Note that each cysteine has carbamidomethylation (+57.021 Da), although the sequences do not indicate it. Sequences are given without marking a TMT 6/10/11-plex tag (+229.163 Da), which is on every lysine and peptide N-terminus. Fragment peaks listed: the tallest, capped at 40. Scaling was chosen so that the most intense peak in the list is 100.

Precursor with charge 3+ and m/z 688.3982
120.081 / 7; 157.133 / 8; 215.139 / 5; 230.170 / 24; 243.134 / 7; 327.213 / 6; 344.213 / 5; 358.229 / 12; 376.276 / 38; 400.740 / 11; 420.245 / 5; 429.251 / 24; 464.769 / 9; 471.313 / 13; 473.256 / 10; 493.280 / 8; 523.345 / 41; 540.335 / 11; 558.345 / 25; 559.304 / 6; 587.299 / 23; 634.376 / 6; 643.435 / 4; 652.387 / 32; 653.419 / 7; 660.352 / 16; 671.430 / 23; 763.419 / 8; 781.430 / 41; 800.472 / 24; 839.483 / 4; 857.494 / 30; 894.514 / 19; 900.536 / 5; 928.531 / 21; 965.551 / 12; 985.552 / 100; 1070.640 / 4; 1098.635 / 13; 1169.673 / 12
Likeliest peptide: QLSLEGAGLAIEEFK (confident, 99%)
Chemical formula: C88[13C]8H157N19[15N]2O28
Intensity explained: 81%
Cleavages seen: 14 of 14
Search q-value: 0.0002
Protein match: Synergin gamma (Synrg, Q9JKC9)
Location: 842-856
Observed mass: 2062.173 Da
Order not shown by the fragments: none
What each peak is: 120.081 [imm(F)], 215.139 [int(LE-CO)], 230.170 [whole tag], 243.134 [int(LE)], 358.229 [b1], 376.276 [y1], 471.313 [b2], 523.345 [y2], 540.335 [b3-H2O], 558.345 [b3], 634.376 [y3-H2O], 643.435 [a4], 652.387 [y3], 653.419 [b4-H2O], 671.430 [b4], 763.419 [y4-H2O], 781.430 [y4], 800.472 [b5], 839.483 [b6-H2O], 857.494 [b6], 894.514 [y5], 900.536 [a7], 928.531 [b7], 965.551 [y6], 985.552 [b8], 1070.640 [a9], 1098.635 [b9], 1169.673 [b10]

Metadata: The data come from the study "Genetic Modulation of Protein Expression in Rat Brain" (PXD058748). The material is from Rattus norvegicus. Sample details: material: whole brain. The digesting enzyme was trypsin. The mass spectrometer used was Orbitrap Fusion, with HCD as the fragmentation method.